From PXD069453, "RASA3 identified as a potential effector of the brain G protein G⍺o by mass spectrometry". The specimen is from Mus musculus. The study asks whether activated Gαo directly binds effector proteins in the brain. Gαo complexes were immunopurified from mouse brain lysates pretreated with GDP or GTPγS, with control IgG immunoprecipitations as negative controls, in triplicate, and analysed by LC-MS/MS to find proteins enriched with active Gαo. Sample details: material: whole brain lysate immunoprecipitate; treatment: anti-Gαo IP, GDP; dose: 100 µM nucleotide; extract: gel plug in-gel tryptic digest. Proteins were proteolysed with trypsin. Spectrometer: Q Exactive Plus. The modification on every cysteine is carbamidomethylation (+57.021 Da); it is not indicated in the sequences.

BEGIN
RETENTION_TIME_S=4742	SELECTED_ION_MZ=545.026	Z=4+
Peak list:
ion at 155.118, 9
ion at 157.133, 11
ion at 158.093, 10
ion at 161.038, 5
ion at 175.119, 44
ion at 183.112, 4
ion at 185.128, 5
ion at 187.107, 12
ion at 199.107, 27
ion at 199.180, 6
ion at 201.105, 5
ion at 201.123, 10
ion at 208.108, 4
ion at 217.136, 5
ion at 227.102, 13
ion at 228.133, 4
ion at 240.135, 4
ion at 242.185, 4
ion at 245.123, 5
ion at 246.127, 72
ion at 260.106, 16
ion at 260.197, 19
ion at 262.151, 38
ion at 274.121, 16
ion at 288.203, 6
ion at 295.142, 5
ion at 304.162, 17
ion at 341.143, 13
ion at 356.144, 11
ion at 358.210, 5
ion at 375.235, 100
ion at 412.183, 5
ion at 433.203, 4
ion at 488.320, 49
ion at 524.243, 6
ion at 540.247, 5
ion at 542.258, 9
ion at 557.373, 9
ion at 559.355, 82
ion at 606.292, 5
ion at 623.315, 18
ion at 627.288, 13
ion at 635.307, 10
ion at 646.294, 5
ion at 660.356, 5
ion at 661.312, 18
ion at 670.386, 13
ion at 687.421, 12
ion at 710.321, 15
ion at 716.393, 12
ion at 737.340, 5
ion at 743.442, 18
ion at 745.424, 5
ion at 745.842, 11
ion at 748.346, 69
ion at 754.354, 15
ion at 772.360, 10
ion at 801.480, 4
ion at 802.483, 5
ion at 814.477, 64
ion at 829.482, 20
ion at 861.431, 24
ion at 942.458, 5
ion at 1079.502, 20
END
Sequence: [Delta:H(2)C(2)]-EAEKLESEHPDQAQAILSR - 90%
Calculated mass: 2176.0760 Da
Matched intensity: 48%
Backbone bonds with an ion: 11 of 18
Protein's organism: Mus musculus
Explained peaks: 375.235 [y_3]; 559.355 [y_5]; 488.320 [y_4]; 175.119 [y_1]; 262.151 [y_2]; 199.107 [a_2]; 1079.502 [b_9]; 710.321 [b_12^2+]; 341.143 [internal PDQ]; 227.102 [b_2]; 670.386 [y_6-NH3]; 687.421 [y_6]; 356.144 [b_3]; 157.133 [internal AI-CO]; 745.842 [b_13^2+]; 201.123 [internal LS]; 158.093 [y_1-NH3]; 646.294 [b_11^2+]; 412.183 [internal PDQA]; 245.123 [y_2-NH3]; 185.128 [internal AI]; 358.210 [y_3-NH3]; 183.112 [internal LS-H2O]; 242.185 [internal KL]